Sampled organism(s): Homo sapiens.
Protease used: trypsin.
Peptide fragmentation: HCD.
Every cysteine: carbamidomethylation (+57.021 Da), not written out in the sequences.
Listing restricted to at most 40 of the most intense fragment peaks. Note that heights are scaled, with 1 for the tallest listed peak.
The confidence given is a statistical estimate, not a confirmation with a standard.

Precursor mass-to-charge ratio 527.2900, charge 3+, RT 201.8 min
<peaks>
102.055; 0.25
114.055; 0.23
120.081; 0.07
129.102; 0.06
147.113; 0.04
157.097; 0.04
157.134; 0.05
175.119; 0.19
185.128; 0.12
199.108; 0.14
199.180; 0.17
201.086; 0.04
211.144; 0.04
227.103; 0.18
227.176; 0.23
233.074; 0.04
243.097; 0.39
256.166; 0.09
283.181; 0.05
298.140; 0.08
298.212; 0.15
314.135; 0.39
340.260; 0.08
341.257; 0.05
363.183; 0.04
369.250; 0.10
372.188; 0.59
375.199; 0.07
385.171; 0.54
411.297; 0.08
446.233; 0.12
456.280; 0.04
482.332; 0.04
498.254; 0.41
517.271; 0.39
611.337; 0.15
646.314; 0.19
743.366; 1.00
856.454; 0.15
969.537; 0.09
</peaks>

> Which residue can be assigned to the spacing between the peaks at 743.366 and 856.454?
Delta = 113.088; match: leucine or isoleucine (L/I) (residue mass 113.084).

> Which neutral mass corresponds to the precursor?
From (m/z − 1.00728) × 3 we get 1578.848 Da.

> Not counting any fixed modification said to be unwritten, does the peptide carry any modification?
Yes. Modification(s): acetylation on the N-terminus.

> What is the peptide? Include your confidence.
1. [Acetyl]-AEAALLLLPEAAAER	strong

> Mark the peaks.
y7: 743.366
y7++: 372.188
b4: 385.171
b5: 498.254
b2: 243.097
b3: 314.135
y5: 517.271
E immonium: 102.055
internal LL: 227.176
b1: 114.055
y1: 175.119
y6: 646.314
internal PE: 227.103
internal LL-CO: 199.180
y8: 856.454
b6: 611.337
internal ALL: 298.212
internal PE-CO: 199.108
internal AL: 185.128
y4: 446.233
internal AALL: 369.250
y9: 969.537
internal AAL: 256.166
internal ALLL: 411.297
internal PEA: 298.140
internal LLL: 340.260
y3: 375.199
internal AL-CO: 157.134
internal EA: 201.086
y7-H2O++: 363.183
internal LP: 211.144

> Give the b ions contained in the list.
b1, b2, b3, b4, b5 and b6.